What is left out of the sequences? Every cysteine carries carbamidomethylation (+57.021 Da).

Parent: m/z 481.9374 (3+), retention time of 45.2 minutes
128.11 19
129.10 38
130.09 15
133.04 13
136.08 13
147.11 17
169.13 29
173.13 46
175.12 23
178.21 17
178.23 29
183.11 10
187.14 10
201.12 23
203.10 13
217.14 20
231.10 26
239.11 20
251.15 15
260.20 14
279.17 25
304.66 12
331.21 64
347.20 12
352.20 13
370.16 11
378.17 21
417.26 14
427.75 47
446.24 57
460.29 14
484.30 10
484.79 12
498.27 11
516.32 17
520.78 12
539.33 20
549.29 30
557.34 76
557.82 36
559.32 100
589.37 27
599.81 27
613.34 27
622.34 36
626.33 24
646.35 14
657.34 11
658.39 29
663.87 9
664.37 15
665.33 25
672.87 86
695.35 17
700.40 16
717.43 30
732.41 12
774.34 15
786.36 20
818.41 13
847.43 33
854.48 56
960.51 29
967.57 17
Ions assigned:
y1-H2O: 129.10
y1-NH3: 130.09
y1: 147.11
a2: 173.13
b2-H2O: 183.11
b2: 201.12
y2: 260.20
int. TEF: 378.17
y6++: 427.75
y8++: 557.82
y4: 589.37
y9-H2O++: 613.34
y9++: 622.34
y10-H2O++: 663.87
y10-H2O++ isotope: 664.37
y10++: 672.87
y5-NH3: 700.40
y5: 717.43
y6: 854.48
y7: 967.57
Peptide matches:
  VTEFLHQSK(+114.04)LK	0.99
Mods: a diglycine remnant of ubiquitin on K9; Elemental formula: C65H106N18O19; Error: +1.5 ppm; Bonds covered: 9 of 10; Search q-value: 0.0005; Stretches of unproven order: S8-K9

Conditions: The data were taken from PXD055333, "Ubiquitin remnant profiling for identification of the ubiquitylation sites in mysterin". The sample under study is from Homo sapiens. Sample details: strain: HEK293T; material: cells; genotype: mysterin wild type overexpression; extract: K-ε-GG ubiquitin remnant peptide enrichment. The digesting enzyme was trypsin. These are HCD spectra acquired on Orbitrap Fusion Lumos.